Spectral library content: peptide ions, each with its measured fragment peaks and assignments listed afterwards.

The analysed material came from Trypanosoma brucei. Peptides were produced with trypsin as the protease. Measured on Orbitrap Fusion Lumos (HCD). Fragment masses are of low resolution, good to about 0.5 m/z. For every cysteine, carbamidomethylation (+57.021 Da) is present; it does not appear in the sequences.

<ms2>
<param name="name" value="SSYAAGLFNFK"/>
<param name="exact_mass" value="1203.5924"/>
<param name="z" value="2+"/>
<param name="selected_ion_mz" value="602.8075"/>
<MZ>120.28 129.27 130.23 136.19 137.20 143.18 147.18 161.14 171.17 175.19 185.28 189.17 207.25 223.15 234.24 235.18 242.22 248.22 251.25 262.22 284.23 294.26 302.24 320.22 338.22 373.24 374.47 391.29 403.30 408.31 409.23 432.29 447.27 452.66 458.29 475.25 485.27 486.30 493.26 496.34 503.26 510.15 511.24 521.28 538.30 539.24 555.33 556.32 557.27 558.25 567.29 584.37 585.34 611.37 725.51 726.50 748.43 796.53 797.49 805.44 867.54 868.52 904.54 1017.61</MZ>
<RelativeIntensity>11 15 7 100 7 7 22 5 7 12 7 9 15 9 6 11 7 6 7 11 21 15 7 28 12 6 6 13 7 19 13 7 5 7 5 7 6 6 10 9 9 8 9 11 8 9 20 9 6 7 6 7 10 6 25 9 6 31 12 28 22 11 14 6</RelativeIntensity>
<annotation>"imm F" "y1-H2O" "" "imm Y" "" "" "y1 or a2" "" "" "b2" "" "" "" "" "" "" "" "" "" "" "" "y2" "" "b3-H2O" "b3" "" "" "y3-NH3 or b4-H2O" "" "y3" "b4" "" "" "" "" "" "" "" "" "" "" "" "" "" "y4-NH3" "" "y4" "y4 isotope" "" "" "" "" "" "" "y6" "y6 isotope" "" "y7" "b8" "" "y8" "y8 isotope" "" ""</annotation>
</ms2>
Match probability: 99%

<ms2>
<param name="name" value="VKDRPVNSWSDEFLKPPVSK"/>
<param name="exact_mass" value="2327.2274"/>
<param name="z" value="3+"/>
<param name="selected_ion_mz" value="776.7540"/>
<MZ>159.14 175.15 234.23 242.24 246.24 294.29 381.29 399.34 430.35 448.59 458.31 479.23 499.39 509.37 518.58 519.34 527.52 528.45 542.02 560.30 585.48 624.30 633.65 634.60 642.87 643.51 655.52 656.51 659.40 693.62 695.46 707.60 756.02 758.47 759.40 767.37 768.58 769.59 771.64 781.09 809.50 822.51 823.59 837.70 878.56 896.60 897.61 915.65 916.66 949.79 950.64 1007.55 1044.68 1048.79 1054.72 1082.70 1094.62 1159.72 1246.79 1247.74 1284.71 1285.77 1413.76 1414.79</MZ>
<RelativeIntensity>22 5 16 6 7 8 5 13 10 5 6 6 5 11 5 7 100 33 11 12 6 5 7 6 10 10 17 7 8 6 5 12 7 9 7 10 14 6 6 11 7 7 5 6 6 9 6 9 7 8 8 9 5 5 5 7 10 6 8 7 10 7 8 5</RelativeIntensity>
<annotation>"imm W" "" "y2" "" "" "" "" "" "y4" "" "" "" "b4" "y5-H2O" "" "" "y5" "y5 isotope" "b9^2+" "" "b10^2+" "" "" "" "b11^2+" "" "y6" "y6 isotope" "" "" "b6" "b12^2+" "" "" "" "" "y7" "y7 isotope" "" "b13^2+" "b7" "" "" "b14^2+" "b8-H2O" "b8" "" "y8" "" "" "" "" "y9" "" "" "b9" "" "y10" "y11" "y11 isotope" "b11" "b11 isotope" "b12" ""</annotation>
</ms2>
Match probability: 99%